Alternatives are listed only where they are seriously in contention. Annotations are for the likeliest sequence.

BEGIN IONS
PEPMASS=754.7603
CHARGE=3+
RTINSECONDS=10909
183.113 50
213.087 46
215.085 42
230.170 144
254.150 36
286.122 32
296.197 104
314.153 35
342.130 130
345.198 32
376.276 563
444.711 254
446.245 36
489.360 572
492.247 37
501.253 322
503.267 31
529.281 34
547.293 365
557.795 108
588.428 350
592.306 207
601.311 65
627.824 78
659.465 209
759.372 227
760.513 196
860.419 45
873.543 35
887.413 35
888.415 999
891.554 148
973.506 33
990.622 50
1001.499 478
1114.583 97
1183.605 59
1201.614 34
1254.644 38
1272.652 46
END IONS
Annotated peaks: {"y1 +K[+229.1629]": 376.276, "y2 +L": 489.360, "y3 +V": 588.428, "y4 +A": 659.465, "y5 +T": 760.513, "y6 +M": 891.554, "y7 +V": 990.622, "b1 +[+229.1629]-D": 345.198, "b2 +T": 446.245, "b3 +T": 547.293, "b5 +PD": 759.372, "b6 +E": 888.415, "b7 +L": 1001.499, "b8 +L": 1114.583, "b9 +S": 1201.614, "b10 +A": 1272.652, "y6-H2O": 873.543, "b3-H2O": 529.281, "b9-H2O": 1183.605, "b10-H2O": 1254.644, "a6": 860.419, "a7": 973.506, "int. PD": 213.087, "int. PDE": 342.130, "tag ion": 230.170}
Proposed peptide: [+229.1629]-DTTPDELLSAVMTAVLK[+229.1629]
How sure: 99%
Alternative assignments: none
Elemental formula: C94[13C]8H174N20[15N]2O32S; Calculated mass: 2261.2594 Da; Mass error: -0.2 ppm; Matched intensity: 78%; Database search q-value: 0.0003; Measured neutral mass: 2261.259 Da; Order not fixed by the main ion series: P4-D5

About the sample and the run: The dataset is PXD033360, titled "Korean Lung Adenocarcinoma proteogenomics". The sample was taken from Homo sapiens. Proteins were proteolysed with trypsin. Fragmentation by HCD; spectra measured on Q Exactive.